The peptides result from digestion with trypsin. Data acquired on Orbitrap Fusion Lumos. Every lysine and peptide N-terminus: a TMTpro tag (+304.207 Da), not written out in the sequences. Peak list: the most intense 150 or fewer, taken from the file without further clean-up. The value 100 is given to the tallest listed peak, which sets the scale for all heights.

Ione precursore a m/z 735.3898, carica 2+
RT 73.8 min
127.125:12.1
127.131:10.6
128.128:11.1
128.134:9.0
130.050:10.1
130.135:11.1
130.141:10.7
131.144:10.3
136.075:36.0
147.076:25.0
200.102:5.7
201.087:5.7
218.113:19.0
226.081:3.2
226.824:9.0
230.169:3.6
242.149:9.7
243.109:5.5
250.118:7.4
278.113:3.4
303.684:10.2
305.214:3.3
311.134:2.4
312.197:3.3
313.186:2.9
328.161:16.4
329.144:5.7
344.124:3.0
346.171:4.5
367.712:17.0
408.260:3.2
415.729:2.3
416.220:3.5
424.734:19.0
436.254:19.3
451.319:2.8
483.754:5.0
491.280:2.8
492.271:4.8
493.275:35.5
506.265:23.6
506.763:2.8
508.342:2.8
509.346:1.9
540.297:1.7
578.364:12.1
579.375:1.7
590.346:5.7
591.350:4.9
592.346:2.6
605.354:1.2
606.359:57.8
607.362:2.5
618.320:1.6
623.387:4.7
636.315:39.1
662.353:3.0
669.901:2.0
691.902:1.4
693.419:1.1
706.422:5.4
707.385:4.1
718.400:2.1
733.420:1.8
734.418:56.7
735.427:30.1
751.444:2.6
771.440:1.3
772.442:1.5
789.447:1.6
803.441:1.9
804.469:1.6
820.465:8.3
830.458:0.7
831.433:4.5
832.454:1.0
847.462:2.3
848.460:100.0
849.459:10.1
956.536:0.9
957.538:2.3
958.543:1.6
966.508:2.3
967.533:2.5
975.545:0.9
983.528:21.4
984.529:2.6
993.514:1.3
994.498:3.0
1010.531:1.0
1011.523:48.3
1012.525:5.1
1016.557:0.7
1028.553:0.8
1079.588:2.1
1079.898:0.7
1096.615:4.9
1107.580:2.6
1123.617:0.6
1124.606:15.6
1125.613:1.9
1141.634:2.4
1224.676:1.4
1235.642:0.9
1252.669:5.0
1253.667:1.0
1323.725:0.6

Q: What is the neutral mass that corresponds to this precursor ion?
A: Taking the proton mass 1.00728 off the m/z and then multiplying by 2 gives 1468.765 Da.

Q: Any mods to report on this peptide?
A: No modifications to list.

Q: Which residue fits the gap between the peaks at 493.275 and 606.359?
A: For a gap of 113.084, the match is leucine or isoleucine (L/I), with residue mass 113.084.

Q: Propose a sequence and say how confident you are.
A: MGLQNYLQAQ
Confidence in the match: very strong, 99%

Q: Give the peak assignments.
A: {"848.460": "b5", "606.359": "b3", "1011.523": "b6", "136.075": "imm Y", "493.275": "b2", "147.076": "y1", "983.528": "a6", "436.254": "b1", "218.113": "y2", "328.161": "y3-H2O", "1124.606": "b7", "578.364": "a3", "127.125": "tag reporter", "130.135": "tag reporter", "128.128": "tag reporter", "130.141": "tag reporter", "127.131": "tag reporter", "131.144": "tag reporter", "849.459": "b5 13C", "242.149": "int LQ", "128.134": "tag reporter", "820.465": "a5", "250.118": "int NY-CO", "329.144": "y3-NH3", "201.087": "y2-NH3", "200.102": "y2-H2O", "243.109": "int QN", "1012.525": "b6 13C", "1252.669": "b8", "1096.615": "a7", "346.171": "y3", "831.433": "b5-NH3", "278.113": "int NY", "305.214": "cleaved tag", "408.260": "a1", "994.498": "b6-NH3", "313.186": "int LQA", "1107.580": "b7-NH3", "984.529": "a6 13C", "607.362": "b3 13C", "1125.613": "b7 13C", "1224.676": "a8", "993.514": "b6-H2O", "1253.667": "b8 13C", "1235.642": "b8-NH3", "830.458": "b5-H2O"}

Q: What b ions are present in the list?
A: b1, b2, b3, b5, b6, b7 and b8.